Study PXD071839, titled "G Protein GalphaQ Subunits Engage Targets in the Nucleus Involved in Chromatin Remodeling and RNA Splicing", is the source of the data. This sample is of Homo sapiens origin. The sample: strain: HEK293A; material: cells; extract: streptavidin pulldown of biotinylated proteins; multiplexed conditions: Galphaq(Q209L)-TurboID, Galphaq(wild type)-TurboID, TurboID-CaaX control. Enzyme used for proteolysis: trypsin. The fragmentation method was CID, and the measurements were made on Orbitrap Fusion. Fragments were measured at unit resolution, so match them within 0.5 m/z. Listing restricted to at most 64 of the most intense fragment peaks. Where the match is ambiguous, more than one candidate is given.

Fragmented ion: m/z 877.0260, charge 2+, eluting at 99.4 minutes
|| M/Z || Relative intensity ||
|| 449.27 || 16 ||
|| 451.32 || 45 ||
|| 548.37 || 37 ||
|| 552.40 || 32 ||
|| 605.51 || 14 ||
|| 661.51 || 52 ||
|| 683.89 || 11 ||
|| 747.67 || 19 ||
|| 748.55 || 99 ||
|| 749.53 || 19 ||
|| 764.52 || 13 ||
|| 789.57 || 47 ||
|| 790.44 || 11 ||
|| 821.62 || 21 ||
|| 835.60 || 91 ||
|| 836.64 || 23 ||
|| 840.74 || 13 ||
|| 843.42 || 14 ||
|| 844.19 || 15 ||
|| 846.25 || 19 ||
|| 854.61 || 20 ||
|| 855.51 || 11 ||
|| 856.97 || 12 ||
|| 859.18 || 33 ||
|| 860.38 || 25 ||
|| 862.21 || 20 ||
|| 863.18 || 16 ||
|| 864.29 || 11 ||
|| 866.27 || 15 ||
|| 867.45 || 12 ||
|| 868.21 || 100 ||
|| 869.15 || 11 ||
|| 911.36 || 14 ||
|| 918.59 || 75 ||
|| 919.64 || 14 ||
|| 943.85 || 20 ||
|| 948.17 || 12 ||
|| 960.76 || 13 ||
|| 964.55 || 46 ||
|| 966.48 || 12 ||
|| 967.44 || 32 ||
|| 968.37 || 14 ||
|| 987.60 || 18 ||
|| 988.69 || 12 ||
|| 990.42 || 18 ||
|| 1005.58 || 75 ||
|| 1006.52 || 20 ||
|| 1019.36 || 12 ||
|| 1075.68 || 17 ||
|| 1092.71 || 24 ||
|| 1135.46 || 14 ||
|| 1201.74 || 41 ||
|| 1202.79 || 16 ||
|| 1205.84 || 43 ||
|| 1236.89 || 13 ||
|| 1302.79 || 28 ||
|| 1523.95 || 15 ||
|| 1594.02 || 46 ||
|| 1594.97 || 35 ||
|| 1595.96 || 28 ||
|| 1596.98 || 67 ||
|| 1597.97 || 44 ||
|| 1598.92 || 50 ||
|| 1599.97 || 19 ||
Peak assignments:
| m/z | ion |
|---|---|
| 451.32 | y1 +K(tmtpro) |
| 552.40 | y2 +T |
| 748.55 | y4 +PV |
| 835.60 | y5 +S |
| 964.55 | y6 +E |
| 1092.71 | y7 +Q |
| 1205.84 | y8 +L |
| 449.27 | b2 +(tmtpro)-GS |
| 548.37 | b3 +V |
| 661.51 | b4 +L |
| 789.57 | b5 +Q |
| 918.59 | b6 +E |
| 1005.58 | b7 +S |
| 1201.74 | b9 +PV |
| 1302.79 | b10 +T |
| 1075.68 | y7-NH3 |
| 987.60 | b7-H2O |
| 868.21 | precursor-H2O^2 |
| 749.53 | y4 13C |
| 790.44 | b5 13C |
| 836.64 | y5 13C |
| 919.64 | b6 13C |
| 988.69 | b7-H2O 13C |
| 1006.52 | b7 13C |
| 1202.79 | b9 13C |
Call: (tmtpro)-GSVLQESPVTK(tmtpro)
Probability: 99%
Mods: a TMTpro tag on the N-terminus and a TMTpro tag on K11
Molecular formula: C65[13C]14H135N15[15N]4O24
Calculated mass: 1752.0278 Da
Mass error: +5.5 ppm
Share of listed intensity explained: 55%
Backbone bonds with an ion: 8 of 10
Protein match: Bridge-like lipid transfer protein family member 1 (BLTP1, Q2LD37)
Location: 2362-2372
Protein's organism: Homo sapiens
Precursor neutral mass: 1752.037 Da
Order taken from the database: G1-S2, P8-V9